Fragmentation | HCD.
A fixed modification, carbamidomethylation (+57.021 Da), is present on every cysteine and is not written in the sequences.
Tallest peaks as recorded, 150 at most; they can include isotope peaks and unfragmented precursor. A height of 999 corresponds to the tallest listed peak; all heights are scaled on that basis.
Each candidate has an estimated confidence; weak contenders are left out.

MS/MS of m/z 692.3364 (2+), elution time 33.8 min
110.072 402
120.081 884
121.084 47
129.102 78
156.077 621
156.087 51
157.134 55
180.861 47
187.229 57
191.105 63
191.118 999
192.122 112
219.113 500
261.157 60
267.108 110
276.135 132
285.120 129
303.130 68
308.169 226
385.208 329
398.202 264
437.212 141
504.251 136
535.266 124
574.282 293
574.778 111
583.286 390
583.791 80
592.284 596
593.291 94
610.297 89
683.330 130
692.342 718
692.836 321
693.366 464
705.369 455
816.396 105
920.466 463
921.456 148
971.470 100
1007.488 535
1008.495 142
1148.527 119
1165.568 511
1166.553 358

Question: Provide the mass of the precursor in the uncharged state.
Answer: 1382.658 Da, the result of (m/z minus 1.00728) times 2.

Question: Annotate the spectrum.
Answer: 110.072 -> imm. H; 120.081 -> imm. F; 121.084 -> imm. F isotope; 156.077 -> y1+; 191.118 -> a2+; 192.122 -> a2+ isotope; 219.113 -> b2+; 267.108 -> y2-H2O+; 276.135 -> b3+; 285.120 -> y2+; 303.130 -> internal-SSQ; 308.169 -> internal-LGH; 398.202 -> y3+; 437.212 -> internal-GHLE; 504.251 -> y9++; 535.266 -> y4+; 574.282 -> y5-H2O+; 583.286 -> y11++; 583.791 -> y11++ isotope; 592.284 -> y5+; 593.291 -> y5+ isotope; 683.330 -> parent-H2O++; 692.342 -> parent++; 705.369 -> y6+; 816.396 -> y7-NH3+; 920.466 -> y8+; 1007.488 -> y9+; 1008.495 -> y9+ isotope; 1148.527 -> y11-NH3+; 1165.568 -> y11+

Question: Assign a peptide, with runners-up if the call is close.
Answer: AFGTSSQLGHLEH (0.99)